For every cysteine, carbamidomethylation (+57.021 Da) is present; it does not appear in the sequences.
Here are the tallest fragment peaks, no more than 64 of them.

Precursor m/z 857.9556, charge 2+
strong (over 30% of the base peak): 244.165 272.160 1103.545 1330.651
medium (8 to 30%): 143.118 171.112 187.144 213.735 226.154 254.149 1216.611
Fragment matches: 143.118 [a2]; 171.112 [b2]; 226.154 [y2-H2O]; 244.165 [y2]; 254.149 [b3-H2O]; 272.160 [b3]; 1103.545 [y9]; 1216.611 [y10]; 1330.651 [y11]
Leading candidate: GITINISHIEYETPK
Posterior probability: 90%
Mods: none | Formula: C77H123N19O25 | Explained intensity: 91% | Cleavages seen: 6 of 14 | Neutral mass: 1713.897 Da | Order taken from the database: G1-I2, S7-T13, P14-K15

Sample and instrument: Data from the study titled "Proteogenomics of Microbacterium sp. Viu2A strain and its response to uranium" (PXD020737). Species sampled: Microbacterium sp. Proteolytic enzyme: trypsin. Tandem mass spectra were obtained on Q Exactive HF.